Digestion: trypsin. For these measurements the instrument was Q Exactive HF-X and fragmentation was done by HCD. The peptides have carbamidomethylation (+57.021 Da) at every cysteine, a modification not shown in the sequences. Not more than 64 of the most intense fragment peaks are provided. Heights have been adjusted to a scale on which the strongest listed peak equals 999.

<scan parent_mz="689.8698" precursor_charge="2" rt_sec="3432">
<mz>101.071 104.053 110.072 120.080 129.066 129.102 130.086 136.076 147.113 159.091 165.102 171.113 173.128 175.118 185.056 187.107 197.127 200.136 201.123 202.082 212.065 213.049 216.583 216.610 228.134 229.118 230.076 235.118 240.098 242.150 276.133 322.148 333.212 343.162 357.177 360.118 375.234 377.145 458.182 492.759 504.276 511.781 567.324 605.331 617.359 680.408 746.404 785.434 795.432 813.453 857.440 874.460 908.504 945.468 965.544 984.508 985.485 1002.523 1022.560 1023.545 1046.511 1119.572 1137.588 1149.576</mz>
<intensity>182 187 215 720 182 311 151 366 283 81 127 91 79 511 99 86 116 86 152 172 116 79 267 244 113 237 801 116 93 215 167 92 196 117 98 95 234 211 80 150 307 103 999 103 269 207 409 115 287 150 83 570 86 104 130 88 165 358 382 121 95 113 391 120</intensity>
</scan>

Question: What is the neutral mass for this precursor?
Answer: The neutral mass is 1377.725 Da, from (m/z − 1.00728) × 2.

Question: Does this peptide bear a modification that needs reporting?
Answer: No.

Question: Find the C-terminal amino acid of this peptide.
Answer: That is lysine (K).

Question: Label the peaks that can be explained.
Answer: y1 at 147.113 | y3 at 333.212 | y5 at 567.324 | y6 at 680.408 | y7 at 795.432 | y9 at 965.544 | y10 at 1022.560 | y10^2+ at 511.781 | y11 at 1137.588 | b2 at 129.066 | b3 at 242.150 | b4 at 357.177 | b11 at 1046.511 | y1-H2O at 129.102 | y1-NH3 at 130.086 | y11-H2O at 1119.572 | a2 at 101.071 | internal GGL at 228.134 | internal DGG at 230.076 | internal PHS at 322.148 | internal LDGG at 343.162 | immonium H at 110.072

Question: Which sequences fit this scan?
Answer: GALDGGLDIPHSVK, probability 99%

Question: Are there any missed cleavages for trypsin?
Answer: Zero missed sites.

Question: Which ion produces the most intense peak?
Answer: Peak m/z 567.324 -> y5: the last 5 residues (PHSVK), charge 1+.

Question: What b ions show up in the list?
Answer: b2, b3, b4 and b11.

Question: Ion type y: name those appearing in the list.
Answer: y1, y3, y5, y6, y7, y9, y10 and y11.